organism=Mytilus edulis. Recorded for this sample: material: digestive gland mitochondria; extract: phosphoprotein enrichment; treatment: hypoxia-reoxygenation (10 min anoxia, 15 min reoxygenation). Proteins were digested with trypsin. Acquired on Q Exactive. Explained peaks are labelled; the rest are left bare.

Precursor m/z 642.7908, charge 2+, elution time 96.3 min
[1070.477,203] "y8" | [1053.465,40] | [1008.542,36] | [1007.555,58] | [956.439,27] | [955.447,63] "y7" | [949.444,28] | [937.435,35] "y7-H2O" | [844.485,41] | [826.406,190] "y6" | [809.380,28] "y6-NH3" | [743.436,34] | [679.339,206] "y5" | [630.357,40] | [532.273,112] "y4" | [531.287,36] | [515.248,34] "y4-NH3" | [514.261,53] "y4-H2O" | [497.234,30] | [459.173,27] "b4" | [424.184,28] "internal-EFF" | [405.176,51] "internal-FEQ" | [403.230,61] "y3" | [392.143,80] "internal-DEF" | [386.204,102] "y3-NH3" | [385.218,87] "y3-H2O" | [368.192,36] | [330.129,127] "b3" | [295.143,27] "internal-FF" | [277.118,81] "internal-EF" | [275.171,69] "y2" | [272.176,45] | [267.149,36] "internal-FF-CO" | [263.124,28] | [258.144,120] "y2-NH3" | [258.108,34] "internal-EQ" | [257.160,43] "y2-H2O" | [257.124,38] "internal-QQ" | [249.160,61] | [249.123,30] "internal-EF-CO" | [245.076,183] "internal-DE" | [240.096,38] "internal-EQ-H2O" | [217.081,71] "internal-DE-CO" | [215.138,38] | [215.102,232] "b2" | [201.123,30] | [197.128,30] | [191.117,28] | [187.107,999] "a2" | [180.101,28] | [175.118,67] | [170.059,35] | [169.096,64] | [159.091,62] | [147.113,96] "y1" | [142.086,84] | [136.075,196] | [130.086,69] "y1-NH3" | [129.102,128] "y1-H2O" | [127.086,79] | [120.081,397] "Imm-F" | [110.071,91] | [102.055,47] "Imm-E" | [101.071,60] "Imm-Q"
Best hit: DVDEFFEQQK
Certainty: 0.99
Molecular formula: C57H81N13O21; Intensity explained: 76%; Cleavages seen: 8 of 9; Species: Mytilus edulis; Observed mass: 1283.567 Da